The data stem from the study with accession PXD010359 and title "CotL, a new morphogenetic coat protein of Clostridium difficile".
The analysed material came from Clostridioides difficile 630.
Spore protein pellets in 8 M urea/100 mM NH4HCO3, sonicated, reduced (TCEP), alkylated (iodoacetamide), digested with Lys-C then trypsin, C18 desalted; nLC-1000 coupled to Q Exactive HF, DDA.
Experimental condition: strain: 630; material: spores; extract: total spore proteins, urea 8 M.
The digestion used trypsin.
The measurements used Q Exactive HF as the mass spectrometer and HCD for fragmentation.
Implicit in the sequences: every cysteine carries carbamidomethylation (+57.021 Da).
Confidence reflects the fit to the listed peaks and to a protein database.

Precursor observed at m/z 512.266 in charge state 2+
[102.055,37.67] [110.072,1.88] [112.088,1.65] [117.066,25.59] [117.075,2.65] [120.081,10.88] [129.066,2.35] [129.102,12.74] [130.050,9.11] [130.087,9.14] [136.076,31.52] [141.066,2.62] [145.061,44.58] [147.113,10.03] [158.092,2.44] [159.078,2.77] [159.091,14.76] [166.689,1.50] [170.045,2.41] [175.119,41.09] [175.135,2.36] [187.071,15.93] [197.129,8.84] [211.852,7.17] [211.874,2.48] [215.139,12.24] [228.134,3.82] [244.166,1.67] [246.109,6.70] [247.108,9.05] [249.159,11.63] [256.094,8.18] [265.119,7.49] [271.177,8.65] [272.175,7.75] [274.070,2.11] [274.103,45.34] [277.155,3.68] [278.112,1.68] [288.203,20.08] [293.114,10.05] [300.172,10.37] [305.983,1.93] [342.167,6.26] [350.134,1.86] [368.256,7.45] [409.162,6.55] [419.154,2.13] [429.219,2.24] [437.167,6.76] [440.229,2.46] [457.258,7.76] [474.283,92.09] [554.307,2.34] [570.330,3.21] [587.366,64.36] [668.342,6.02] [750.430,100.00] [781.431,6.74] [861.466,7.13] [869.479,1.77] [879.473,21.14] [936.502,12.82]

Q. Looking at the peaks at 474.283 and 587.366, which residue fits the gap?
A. The match is leucine or isoleucine (L/I): gap 113.083, residue mass 113.084.

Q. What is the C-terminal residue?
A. Arginine (R)

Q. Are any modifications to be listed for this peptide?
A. No, none.

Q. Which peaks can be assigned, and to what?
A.
y1: 175.119
y2: 288.203
y3: 474.283
y4: 587.366
y5: 750.430
y6: 879.473
y7: 936.502
b2: 145.061
b3: 274.103
b4: 437.167
y1-NH3: 158.092
y2-NH3: 271.177
y3-NH3: 457.258
y6-H2O: 861.466
b3-H2O: 256.094
b4-H2O: 419.154
a2: 117.066
a3: 246.109
internal GE-CO: 159.078
internal GE: 187.071
internal YI-CO: 249.159
internal EY-CO: 265.119
internal IW-CO: 272.175
internal YI: 277.155
internal EY: 293.114
internal IW: 300.172
internal GEY: 350.134
Imm-E: 102.055
Imm-R-NH3: 112.088
Imm-Y: 136.076
Imm-W: 159.091

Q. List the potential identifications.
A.
  SGEYIWLR, 99%